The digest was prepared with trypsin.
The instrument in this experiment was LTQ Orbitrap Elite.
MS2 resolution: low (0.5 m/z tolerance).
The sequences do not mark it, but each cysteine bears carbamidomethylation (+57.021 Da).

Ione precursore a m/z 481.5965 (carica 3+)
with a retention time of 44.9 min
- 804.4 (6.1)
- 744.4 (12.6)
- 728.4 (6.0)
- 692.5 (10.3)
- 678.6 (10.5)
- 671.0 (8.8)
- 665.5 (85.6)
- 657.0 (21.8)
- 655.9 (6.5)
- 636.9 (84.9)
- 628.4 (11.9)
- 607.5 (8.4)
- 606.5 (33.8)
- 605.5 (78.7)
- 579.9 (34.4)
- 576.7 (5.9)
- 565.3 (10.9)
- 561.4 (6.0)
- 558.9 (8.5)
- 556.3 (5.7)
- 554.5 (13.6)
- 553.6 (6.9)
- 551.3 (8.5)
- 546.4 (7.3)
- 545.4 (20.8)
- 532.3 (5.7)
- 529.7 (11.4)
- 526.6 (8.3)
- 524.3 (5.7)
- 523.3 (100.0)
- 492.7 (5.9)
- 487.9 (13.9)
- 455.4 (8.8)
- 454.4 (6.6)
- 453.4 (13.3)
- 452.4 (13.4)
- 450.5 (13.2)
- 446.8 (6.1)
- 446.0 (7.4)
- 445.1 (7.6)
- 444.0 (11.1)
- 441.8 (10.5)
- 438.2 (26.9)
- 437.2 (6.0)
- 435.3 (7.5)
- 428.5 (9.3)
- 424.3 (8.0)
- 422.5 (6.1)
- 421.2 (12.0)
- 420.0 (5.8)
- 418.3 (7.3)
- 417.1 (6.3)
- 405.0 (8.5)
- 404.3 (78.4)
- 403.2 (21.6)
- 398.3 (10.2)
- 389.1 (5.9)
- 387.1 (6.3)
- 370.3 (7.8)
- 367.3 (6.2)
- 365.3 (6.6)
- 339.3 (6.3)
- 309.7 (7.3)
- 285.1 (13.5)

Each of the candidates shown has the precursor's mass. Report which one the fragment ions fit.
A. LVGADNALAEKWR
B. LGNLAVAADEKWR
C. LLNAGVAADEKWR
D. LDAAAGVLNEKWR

Candidate B. Matched b and y ions: 4 for A, 11 for B, 7 for C and 4 for D.

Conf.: 0.99
Fragment matches:
- b3, 285.1
- b4, 398.3
- b9-H2O²⁺, 404.3
- y8²⁺, 487.9
- y9²⁺, 523.3
- y10²⁺, 579.9
- y11²⁺, 636.9
- y12²⁺, 665.5
- b8-H2O, 692.5
- y6, 804.4